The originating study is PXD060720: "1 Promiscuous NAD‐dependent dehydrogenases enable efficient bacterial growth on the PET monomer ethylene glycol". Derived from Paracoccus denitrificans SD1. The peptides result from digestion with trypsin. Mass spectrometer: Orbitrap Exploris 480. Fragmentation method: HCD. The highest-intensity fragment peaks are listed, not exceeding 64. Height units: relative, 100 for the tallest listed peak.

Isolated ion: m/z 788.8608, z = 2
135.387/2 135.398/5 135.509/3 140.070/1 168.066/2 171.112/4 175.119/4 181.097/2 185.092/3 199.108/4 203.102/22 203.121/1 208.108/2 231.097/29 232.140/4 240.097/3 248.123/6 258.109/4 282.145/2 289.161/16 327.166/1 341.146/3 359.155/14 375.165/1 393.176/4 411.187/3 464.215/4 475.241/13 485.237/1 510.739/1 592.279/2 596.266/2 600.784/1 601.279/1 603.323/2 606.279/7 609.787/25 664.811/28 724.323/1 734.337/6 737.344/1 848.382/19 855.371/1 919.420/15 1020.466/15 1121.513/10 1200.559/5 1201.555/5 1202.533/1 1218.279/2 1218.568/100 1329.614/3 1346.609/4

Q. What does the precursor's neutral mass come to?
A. Neutral mass = 2 × (m/z − 1.00728) = 1575.707 Da.

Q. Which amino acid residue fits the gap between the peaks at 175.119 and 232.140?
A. A residue mass of 57.021, that of glycine (G), matches the observed gap of 57.021.

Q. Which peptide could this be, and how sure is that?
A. TEQPTTANQMWGGR - firm

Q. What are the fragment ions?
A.
y11	1218.568
b2	231.097
y12-H2O++	664.811
y11++	609.787
a2	203.102
y7	848.382
y3	289.161
y8	919.420
y9	1020.466
b3	359.155
y4	475.241
y10	1121.513
y5	606.279
y6	734.337
y11-H2O isotope	1201.555
y11-H2O	1200.559
internal PT	199.108
internal EQ	258.109
internal PT-CO	171.112
y2	232.140
y1	175.119
internal EQ-H2O	240.097
b3-H2O	341.146
internal PT-H2O	181.097
y11-NH3++	601.279
internal QPT	327.166
internal PTTAN	485.237
y11-H2O++	600.784
y9++	510.739